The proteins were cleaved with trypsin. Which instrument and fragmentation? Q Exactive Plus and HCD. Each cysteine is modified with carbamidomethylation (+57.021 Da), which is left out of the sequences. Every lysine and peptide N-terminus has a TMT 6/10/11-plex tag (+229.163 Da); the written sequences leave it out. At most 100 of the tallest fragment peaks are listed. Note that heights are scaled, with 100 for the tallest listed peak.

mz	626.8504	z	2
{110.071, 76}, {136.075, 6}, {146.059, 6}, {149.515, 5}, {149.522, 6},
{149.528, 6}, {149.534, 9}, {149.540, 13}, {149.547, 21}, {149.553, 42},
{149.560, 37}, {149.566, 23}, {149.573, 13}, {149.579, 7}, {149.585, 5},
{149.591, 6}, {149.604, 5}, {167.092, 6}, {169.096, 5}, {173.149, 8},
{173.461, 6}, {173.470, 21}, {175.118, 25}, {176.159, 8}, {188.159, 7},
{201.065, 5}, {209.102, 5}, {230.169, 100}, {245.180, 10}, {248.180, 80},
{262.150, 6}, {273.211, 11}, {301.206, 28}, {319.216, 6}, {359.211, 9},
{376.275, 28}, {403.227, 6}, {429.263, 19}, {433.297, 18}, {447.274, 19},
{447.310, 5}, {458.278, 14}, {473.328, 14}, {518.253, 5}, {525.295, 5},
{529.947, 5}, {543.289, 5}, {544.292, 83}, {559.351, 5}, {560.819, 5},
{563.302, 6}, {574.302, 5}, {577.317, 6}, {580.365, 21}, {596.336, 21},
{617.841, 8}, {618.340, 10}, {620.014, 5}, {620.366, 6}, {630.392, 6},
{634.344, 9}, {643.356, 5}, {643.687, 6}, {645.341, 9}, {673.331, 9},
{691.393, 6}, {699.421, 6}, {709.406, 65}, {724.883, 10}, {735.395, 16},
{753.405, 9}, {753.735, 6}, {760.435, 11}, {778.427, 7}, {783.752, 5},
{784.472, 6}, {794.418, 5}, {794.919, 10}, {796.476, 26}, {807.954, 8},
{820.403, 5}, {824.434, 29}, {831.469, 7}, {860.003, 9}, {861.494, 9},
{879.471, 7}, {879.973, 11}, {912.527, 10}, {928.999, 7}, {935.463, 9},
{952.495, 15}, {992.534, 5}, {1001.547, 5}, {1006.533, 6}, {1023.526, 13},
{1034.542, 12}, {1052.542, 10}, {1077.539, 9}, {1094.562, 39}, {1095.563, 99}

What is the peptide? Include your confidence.
AQN[Deamidated]EFGK, 0.99

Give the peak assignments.
230.17 (intact tag), 273.21 (a1), 301.21 (b1), 376.28 (y1), 429.26 (b2), 433.30 (y2), 544.29 (b3), 580.37 (y3), 617.84 (prec-H2O++), 618.34 (prec-NH3++), 645.34 (a4), 673.33 (b4), 691.39 (y4-H2O), 709.41 (y4), 820.40 (b5), 824.43 (y5), 935.46 (y6-NH3), 952.50 (y6)